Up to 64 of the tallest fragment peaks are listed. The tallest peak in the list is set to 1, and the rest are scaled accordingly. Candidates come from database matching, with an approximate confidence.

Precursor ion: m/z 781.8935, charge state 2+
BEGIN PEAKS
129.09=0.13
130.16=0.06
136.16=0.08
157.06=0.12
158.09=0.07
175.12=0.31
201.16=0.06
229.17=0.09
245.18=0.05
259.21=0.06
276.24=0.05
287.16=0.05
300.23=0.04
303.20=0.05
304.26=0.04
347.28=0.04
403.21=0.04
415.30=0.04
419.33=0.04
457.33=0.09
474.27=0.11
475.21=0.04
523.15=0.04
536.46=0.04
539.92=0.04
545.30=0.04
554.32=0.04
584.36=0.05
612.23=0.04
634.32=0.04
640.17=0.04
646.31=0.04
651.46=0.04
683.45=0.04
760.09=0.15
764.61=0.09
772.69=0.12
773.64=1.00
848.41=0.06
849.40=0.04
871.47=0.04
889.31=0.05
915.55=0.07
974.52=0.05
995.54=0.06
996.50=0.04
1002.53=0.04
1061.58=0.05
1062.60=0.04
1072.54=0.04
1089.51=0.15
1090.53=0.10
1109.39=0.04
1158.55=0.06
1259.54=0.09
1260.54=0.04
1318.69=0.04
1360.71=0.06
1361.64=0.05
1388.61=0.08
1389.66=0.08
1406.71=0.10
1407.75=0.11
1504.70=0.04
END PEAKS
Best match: RFTYFSSLSPMAR (99%)
Theoretical neutral mass: 1561.7711 Da
Intensity explained: 45%
Source protein: Uncharacterized protein C1orf198 (C1orf198, Q9H425)
Protein positions: 29-41
Taxon: Homo sapiens
Peak annotations:
129.09	a1
136.16	Y immonium
157.06	y1-H2O
175.12	y1
229.17	y2-NH3
276.24	a2
287.16	b2-NH3
457.33	y4-NH3
474.27	y4
475.21	y4 iso1
772.69	prec-H2O++
848.41	y8
849.40	y8 iso1
871.47	b7-H2O
889.31	b7
974.52	a8
995.54	y9
996.50	y9 iso1
1002.53	b8
1061.58	a9
1072.54	b9-NH3
1089.51	b9
1090.53	b9 iso1
1259.54	y11
1260.54	y11 iso1
1360.71	a12
1389.66	y12-NH3
1406.71	y12

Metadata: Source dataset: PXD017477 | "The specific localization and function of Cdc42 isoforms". Material from Homo sapiens was analysed. The study asks whether the two splice isoforms of CDC42, the ubiquitous (CDC42u) and the brain isoform (CDC42b), bind different partners. GFP-tagged constitutively active forms of each isoform, and a GFP-only control, were expressed in HEK cells and pulled down with GFP-Trap beads. Co-precipitated proteins were identified by LC-MS/MS with 4 replicates per condition. Sample details: strain: HEK; material: cell lysate; extract: GFP-Trap immunoprecipitation, on-bead trypsin/LysC digest; time: 2 days after transfection. The proteins were cleaved with trypsin. The peptide ions were fragmented by HCD; the mass spectrometer was Orbitrap Fusion. The fragment scans are low resolution (about ±0.5 m/z).